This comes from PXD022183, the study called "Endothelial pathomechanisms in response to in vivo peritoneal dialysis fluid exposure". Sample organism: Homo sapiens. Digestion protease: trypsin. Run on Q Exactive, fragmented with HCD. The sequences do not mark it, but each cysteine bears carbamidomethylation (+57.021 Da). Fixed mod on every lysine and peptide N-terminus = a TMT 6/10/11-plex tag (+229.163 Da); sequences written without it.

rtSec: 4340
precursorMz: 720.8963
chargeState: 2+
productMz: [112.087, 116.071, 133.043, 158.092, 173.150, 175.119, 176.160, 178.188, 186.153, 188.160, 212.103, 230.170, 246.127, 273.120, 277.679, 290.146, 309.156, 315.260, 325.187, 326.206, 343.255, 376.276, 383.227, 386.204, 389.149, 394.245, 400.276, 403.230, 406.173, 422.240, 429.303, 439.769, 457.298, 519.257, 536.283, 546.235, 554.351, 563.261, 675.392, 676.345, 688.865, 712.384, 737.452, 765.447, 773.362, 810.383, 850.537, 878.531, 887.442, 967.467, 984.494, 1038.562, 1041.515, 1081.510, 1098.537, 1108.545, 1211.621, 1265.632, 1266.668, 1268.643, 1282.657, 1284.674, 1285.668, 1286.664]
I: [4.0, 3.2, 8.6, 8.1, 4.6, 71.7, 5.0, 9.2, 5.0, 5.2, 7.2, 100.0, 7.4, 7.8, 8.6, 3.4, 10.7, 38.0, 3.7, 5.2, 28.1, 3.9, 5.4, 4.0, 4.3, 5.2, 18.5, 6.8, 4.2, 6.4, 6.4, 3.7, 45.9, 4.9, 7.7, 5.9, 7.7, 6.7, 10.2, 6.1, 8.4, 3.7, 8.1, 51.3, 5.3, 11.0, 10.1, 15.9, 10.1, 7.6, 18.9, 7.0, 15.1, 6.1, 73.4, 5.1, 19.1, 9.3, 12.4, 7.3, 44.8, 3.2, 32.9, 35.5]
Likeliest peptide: IGGPPNICLDR (0.99)
Mass error: +1.6 ppm; Matched intensity: 70%; Protein: Signal transducer and activator of transcription 3 (STAT3, P40763); Protein positions: 252-262; Species: Homo sapiens; Observed mass: 1439.778 Da; Peptide ends: one end was not made by the enzyme; Residues the ladder does not order: P5-N6
Labelled peaks: 175.119 (y1); 290.146 (y2); 403.230 (y3); 563.261 (y4); 676.345 (y5); 887.442 (y7); 984.494 (y8); 1041.515 (y9); 1098.537 (y10); 343.255 (b1); 400.276 (b2); 457.298 (b3); 554.351 (b4); 765.447 (b6); 878.531 (b7); 1038.562 (b8); 1266.668 (b10); 158.092 (y1-NH3); 273.120 (y2-NH3); 386.204 (y3-NH3); 546.235 (y4-NH3); 773.362 (y6-NH3); 967.467 (y8-NH3); 1081.510 (y10-NH3); 315.260 (a1); 429.303 (a3); 737.452 (a6); 850.537 (a7); 712.384 (precursor-NH3++); 212.103 (internal-PN); 309.156 (internal-PPN); 325.187 (internal-PNI); 389.149 (internal-CLD); 422.240 (internal-PPNI); 112.087 (R-NH3 immonium); 133.043 (C(cam) immonium); 230.170 (tag ion)